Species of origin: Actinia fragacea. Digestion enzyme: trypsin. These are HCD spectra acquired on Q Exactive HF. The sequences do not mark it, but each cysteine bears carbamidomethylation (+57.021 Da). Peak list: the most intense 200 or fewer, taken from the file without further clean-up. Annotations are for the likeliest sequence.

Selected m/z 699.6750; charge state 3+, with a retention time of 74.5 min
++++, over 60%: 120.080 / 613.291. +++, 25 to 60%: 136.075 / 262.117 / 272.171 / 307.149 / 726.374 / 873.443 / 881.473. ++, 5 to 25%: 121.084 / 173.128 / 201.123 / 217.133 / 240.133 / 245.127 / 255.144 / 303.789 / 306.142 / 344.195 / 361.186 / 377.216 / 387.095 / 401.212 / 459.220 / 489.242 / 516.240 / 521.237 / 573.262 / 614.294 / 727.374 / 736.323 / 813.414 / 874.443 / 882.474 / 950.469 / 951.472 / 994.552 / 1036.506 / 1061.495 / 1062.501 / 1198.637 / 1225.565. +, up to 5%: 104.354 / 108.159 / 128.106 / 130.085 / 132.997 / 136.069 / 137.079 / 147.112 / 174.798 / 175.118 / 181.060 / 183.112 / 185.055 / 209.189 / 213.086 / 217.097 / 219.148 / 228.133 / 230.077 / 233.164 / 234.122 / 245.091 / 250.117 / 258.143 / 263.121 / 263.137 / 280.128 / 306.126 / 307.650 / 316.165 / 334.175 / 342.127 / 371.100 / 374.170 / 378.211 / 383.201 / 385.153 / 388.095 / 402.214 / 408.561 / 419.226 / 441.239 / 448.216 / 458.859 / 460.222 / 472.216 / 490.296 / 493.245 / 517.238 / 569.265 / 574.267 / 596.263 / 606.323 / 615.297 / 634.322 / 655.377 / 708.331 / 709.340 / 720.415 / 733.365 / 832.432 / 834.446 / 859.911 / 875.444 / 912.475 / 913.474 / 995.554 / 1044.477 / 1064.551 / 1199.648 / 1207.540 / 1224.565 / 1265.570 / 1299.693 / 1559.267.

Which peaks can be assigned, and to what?
175.12 (y1 +R); 272.17 (y2 +P); 401.21 (y3 +E); 516.24 (y4 +D); 613.29 (y5 +P); 307.15 (y5(2+)); 726.37 (y6 +L); 873.44 (y7 +F); 1036.51 (y8 +Y); 1265.57 (y10 +DN); 262.12 (b2 +FN); 361.19 (b3 +V); 489.24 (b4 +Q); 733.37 (b6 +PF); 832.43 (b7 +V); 1061.50 (b9 +DN); 1224.57 (b10 +Y); 255.14 (y2-NH3); 383.20 (y3-H2O); 596.26 (y5-NH3); 859.91 (y14-H2O(2+)); 245.09 (b2-NH3); 472.22 (b4-NH3); 569.27 (b5-NH3); 1044.48 (b9-NH3); 1207.54 (b10-NH3); 234.12 (a2); 213.09 (internal PD); 217.13 (internal PF-CO); 228.13 (internal VQ); 230.08 (internal DN); 245.13 (internal PF); 342.13 (internal PDE); 344.20 (internal PFV); 459.22 (internal PFVD); 573.26 (internal PFVDN); 736.32 (internal PFVDNY); 120.08 (immonium F); 136.08 (immonium Y); 121.08 (immonium F M+1); 137.08 (immonium Y M+1); 263.12 (b2 M+1); 307.65 (y5(2+) M+1); 402.21 (y3 M+1); 460.22 (internal PFVD M+1); 574.27 (internal PFVDN M+1); 614.29 (y5 M+1); 615.30 (y5 M+2); 727.37 (y6 M+1); 874.44 (y7 M+1); 875.44 (y7 M+2); 1062.50 (b9 M+1)

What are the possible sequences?
1) FNVQPFVDNYFLPDEPR (very high)

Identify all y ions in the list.
y1, y2, y3, y4, y5, y6, y7, y8 and y10.